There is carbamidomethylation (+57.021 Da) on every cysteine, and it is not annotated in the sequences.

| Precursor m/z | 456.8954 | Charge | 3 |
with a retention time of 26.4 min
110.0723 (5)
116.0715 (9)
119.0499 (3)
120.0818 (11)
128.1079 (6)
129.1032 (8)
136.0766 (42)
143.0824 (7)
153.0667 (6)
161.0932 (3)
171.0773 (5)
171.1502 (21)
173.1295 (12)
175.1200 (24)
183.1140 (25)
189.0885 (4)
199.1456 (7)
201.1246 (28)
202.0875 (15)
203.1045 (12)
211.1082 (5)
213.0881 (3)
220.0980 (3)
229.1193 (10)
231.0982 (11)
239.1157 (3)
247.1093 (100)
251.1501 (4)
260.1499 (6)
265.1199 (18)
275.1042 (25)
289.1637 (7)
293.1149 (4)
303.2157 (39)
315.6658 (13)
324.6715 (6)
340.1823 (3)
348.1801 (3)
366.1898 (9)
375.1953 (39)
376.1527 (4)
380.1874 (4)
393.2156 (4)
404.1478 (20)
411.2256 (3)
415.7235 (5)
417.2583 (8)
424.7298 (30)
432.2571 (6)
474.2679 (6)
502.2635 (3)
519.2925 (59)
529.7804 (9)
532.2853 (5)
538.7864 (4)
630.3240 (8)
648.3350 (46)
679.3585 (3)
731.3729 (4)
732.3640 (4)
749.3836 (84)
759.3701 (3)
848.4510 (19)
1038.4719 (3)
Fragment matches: 136.0766 is imm. Y; 171.1502 is internal VV-CO; 173.1295 is internal VT-CO; 175.1200 is y1; 183.1140 is internal VT-H2O; 199.1456 is internal VV; 201.1246 is internal VT; 203.1045 is internal TE-CO; 211.1082 is internal EV-H2O; 213.0881 is internal TE-H2O; 229.1193 is internal EV; 231.0982 is internal TE; 260.1499 is y4++; 265.1199 is a2; 275.1042 is b2-H2O; 293.1149 is b2; 303.2157 is y2; 315.6658 is y5-H2O++; 324.6715 is y5++; 366.1898 is y6-H2O++; 375.1953 is y6++; 404.1478 is b3-H2O; 415.7235 is y7-H2O++; 424.7298 is y7++; 432.2571 is y3; 474.2679 is y8++; 502.2635 is y4-NH3; 519.2925 is y4; 529.7804 is y9-H2O++; 538.7864 is y9++; 630.3240 is y5-H2O; 648.3350 is y5; 731.3729 is y6-H2O; 732.3640 is y6-NH3; 749.3836 is y6; 848.4510 is y7
Ranking:
  EYEVVTESEKR (confidence 0.99)
Elemental formula: C58H93N15O23
Theoretical neutral mass: 1367.6569 Da
Explained intensity: 73%
Bonds covered: 9 of 10
Protein: Synapse-associated protein 1 (SYAP1, Q96A49)

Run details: This one is from Homo sapiens. Fragmentation mode: HCD.